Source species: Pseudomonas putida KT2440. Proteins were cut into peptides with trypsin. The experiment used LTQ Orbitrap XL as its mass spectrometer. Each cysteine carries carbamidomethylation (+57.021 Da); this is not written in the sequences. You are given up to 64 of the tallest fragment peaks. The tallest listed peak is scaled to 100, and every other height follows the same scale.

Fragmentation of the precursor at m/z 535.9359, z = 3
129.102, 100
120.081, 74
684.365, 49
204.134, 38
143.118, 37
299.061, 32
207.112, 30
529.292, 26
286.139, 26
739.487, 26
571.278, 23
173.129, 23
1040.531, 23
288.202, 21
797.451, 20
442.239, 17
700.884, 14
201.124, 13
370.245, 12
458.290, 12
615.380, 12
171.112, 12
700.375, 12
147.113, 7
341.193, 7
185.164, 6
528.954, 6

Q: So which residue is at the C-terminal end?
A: It is lysine (K).

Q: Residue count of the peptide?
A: It has 14 residues.

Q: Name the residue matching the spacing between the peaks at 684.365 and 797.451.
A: Between the peaks lies a gap of 113.086, matching leucine or isoleucine (L/I), for which the residue mass is 113.084.

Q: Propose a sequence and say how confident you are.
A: LSSFMNELLETHGK
Confidence: 0.99

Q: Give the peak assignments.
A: 120.081 = F immonium; 129.102 = y1-18; 147.113 = y1; 173.129 = a2; 201.124 = b2; 204.134 = y2; 341.193 = y3; 442.239 = y4; 571.278 = y5; 684.365 = y6; 797.451 = y7; 1040.531 = y9

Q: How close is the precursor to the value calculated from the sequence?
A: m/z (calc) = 535.9362; error = -0.6 ppm.

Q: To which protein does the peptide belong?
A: P-loop guanosine triphosphatase-dependent zinc chaperone (zinU, Q88E29), residues 243 to 256.

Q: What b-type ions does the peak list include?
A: b2.